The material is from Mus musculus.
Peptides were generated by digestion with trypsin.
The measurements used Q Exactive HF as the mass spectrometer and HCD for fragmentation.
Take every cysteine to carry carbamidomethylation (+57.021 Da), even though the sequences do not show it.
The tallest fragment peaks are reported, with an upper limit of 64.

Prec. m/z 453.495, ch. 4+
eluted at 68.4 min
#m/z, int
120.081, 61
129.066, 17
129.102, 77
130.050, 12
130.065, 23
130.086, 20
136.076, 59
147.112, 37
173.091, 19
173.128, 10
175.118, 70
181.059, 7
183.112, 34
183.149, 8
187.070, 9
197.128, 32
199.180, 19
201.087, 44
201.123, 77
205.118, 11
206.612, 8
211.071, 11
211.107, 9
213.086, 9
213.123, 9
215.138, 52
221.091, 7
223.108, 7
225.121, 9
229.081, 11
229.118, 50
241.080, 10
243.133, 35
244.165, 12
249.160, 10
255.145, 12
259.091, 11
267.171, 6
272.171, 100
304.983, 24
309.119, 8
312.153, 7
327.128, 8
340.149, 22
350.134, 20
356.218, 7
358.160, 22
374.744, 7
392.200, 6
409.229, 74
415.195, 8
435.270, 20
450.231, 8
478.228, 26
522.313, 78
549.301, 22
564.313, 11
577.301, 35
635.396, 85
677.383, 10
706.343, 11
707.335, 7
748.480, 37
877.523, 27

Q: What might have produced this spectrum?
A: KYGEVEEVEILLHPR
Conf.: confident

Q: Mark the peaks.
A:
m/z 136.076: imm. Y
m/z 175.118: y1
m/z 205.118: y3++
m/z 255.145: y2-NH3
m/z 272.171: y2
m/z 340.149: EVE-H2O internal
m/z 350.134: YGE internal
m/z 356.218: EIL internal
m/z 358.160: EVE internal
m/z 374.744: y6++
m/z 392.200: y3-NH3
m/z 409.229: y3
m/z 450.231: a4
m/z 478.228: b4
m/z 522.313: y4
m/z 549.301: a5
m/z 577.301: b5
m/z 635.396: y5
m/z 706.343: b6
m/z 748.480: y6
m/z 877.523: y7

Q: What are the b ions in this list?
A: b4, b5 and b6.

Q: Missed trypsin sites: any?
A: The enzyme failed to cut after K1, giving a count of 1.